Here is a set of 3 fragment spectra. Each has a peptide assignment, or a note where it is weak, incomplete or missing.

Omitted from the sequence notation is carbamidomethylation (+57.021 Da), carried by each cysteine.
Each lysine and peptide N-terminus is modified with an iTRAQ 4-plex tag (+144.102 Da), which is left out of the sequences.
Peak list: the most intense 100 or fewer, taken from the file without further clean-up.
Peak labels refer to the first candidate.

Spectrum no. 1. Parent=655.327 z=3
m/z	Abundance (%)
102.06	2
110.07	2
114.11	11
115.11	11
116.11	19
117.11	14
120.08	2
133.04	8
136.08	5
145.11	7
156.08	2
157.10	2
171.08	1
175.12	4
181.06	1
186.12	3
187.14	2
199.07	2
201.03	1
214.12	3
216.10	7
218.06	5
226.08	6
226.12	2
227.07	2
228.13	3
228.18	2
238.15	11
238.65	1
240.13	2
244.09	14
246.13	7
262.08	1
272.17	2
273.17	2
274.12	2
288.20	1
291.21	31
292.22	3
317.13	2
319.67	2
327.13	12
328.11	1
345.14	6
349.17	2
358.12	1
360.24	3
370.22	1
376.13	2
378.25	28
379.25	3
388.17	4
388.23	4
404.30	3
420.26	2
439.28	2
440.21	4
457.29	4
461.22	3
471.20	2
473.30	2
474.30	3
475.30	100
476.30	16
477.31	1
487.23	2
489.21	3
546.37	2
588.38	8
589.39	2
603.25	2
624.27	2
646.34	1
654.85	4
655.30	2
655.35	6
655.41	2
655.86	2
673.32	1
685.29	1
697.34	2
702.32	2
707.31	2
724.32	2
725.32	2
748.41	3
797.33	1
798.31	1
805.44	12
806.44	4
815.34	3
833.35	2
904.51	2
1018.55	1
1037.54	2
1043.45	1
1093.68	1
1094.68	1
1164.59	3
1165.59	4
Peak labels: -
Match: no reliable match
Neutral mass: 1962.959 Da

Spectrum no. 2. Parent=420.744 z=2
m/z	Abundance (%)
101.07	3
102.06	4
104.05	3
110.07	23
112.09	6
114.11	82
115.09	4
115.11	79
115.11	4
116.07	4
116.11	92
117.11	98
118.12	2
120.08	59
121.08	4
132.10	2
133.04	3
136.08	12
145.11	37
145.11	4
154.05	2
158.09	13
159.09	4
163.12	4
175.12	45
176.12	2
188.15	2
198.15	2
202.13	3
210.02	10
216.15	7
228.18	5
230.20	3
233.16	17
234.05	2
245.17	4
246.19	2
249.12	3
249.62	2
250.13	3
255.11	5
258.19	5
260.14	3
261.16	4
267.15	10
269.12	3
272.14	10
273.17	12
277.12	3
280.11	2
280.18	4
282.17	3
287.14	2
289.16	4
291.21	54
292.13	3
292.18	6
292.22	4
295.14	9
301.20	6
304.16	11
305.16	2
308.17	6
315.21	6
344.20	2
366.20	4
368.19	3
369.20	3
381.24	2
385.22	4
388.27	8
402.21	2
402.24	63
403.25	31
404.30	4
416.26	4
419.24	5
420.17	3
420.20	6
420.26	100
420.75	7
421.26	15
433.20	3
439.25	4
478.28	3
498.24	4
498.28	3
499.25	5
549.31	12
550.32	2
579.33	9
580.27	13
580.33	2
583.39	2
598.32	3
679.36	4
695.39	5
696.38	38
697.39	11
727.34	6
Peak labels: -
Match: unknown
Neutral mass: 839.473 Da

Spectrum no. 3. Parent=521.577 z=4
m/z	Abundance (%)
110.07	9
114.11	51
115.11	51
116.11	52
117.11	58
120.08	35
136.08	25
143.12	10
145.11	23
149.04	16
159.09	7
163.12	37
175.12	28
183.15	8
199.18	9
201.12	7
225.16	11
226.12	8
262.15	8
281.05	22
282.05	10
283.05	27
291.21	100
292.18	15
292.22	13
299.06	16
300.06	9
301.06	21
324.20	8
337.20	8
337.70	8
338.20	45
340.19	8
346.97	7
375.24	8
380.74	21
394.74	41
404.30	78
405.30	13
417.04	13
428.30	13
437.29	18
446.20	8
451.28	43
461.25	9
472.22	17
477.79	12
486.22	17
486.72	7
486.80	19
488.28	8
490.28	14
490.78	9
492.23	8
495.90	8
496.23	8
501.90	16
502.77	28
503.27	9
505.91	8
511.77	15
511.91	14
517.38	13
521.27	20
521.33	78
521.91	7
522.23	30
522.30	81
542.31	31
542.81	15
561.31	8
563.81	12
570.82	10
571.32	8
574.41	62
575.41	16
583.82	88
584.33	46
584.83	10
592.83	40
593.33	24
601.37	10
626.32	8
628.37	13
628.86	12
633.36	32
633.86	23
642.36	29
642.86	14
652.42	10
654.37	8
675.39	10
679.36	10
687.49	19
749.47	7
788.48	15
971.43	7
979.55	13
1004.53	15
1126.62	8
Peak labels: -
Match: no confident match
Neutral mass: 2082.279 Da

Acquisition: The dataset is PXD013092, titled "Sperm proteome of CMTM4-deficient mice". The sample was sourced from Mus musculus. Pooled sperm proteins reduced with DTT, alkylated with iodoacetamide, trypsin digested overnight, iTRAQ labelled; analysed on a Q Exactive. The sample: material: sperm; itraq mix: Cmtm4 knockout and wild type. Digested with trypsin. What were the spectra measured on? Q Exactive.